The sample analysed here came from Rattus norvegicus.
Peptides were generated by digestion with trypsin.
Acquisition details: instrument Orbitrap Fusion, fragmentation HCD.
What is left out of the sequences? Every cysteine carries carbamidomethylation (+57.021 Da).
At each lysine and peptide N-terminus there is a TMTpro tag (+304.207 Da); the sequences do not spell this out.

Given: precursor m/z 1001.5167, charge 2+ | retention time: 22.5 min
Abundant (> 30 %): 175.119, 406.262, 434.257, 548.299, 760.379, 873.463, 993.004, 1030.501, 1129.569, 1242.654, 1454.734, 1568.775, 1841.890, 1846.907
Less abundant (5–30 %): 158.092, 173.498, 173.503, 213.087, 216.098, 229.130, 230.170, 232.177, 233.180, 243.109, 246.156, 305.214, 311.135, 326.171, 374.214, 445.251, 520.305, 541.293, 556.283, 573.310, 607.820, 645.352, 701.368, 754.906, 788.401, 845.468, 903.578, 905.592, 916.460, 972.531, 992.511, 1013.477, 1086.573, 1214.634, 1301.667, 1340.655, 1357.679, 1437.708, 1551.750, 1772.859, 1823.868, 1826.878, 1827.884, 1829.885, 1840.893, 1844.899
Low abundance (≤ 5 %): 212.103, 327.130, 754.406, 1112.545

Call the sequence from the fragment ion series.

At charge 2+, a precursor m/z of 1001.5167 gives a neutral mass of 2001.019 Da.

Here is the y series, read from the C-terminus and starting from water plus a proton (19.018):
y1 175.119: +156.101 = R
y2 246.156: +71.037 = A
y3 374.214: +128.058 = Q
y4 445.251: +71.037 = A
y5 573.310: +128.059 = Q
y6 701.368: +128.058 = Q
y7 788.401: +87.033 = S
y8 916.460: +128.059 = Q
y9 1030.501: +114.041 = N
y10 1129.569: +99.068 = V
y11 1242.654: +113.085 = L/I
y12 1357.679: +115.025 = D
y13 1454.734: +97.055 = P
y14 1568.775: +114.041 = N
Last y -> MH+ (whole peptide): 433.25 = E with the terminal +304.21

b ladder, read from the N-terminal end, beginning with a proton (1.007):
b1 434.257: +433.250 = E with the terminal +304.21
b2 548.299: +114.042 = N
b3 645.352: +97.053 = P
b4 760.379: +115.027 = D
b5 873.463: +113.084 = L/I
b6 972.531: +99.068 = V
b7 1086.573: +114.042 = N
b8 1214.634: +128.061 = Q
b9 1301.667: +87.033 = S

ENPDIVNQSQQAQAR matches; calculated mass 2001.020 Da. The masses do not tell L from I, so that choice is not read from the ladders.

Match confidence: 99%
Peak labels: 175.119 is y1; 246.156 is y2; 374.214 is y3; 445.251 is y4; 573.310 is y5; 701.368 is y6; 788.401 is y7; 916.460 is y8; 1030.501 is y9; 1129.569 is y10; 1242.654 is y11; 1357.679 is y12; 1454.734 is y13; 1568.775 is y14; 434.257 is b1; 548.299 is b2; 645.352 is b3; 760.379 is b4; 873.463 is b5; 972.531 is b6; 1086.573 is b7; 1214.634 is b8; 1301.667 is b9; 158.092 is y1-NH3; 229.130 is y2-NH3; 556.283 is y5-NH3; 1013.477 is y9-NH3; 1112.545 is y10-NH3; 1340.655 is y12-NH3; 1437.708 is y13-NH3; 1551.750 is y14-NH3; 406.262 is a1; 520.305 is a2; 845.468 is a5; 992.511 is prec-H2O^2; 993.004 is prec-NH3^2; 212.103 is internal NP; 213.087 is internal PD; 216.098 is internal QS; 243.109 is internal NQ; 326.171 is internal PDI; 327.130 is internal NPD; 305.214 is cleaved tag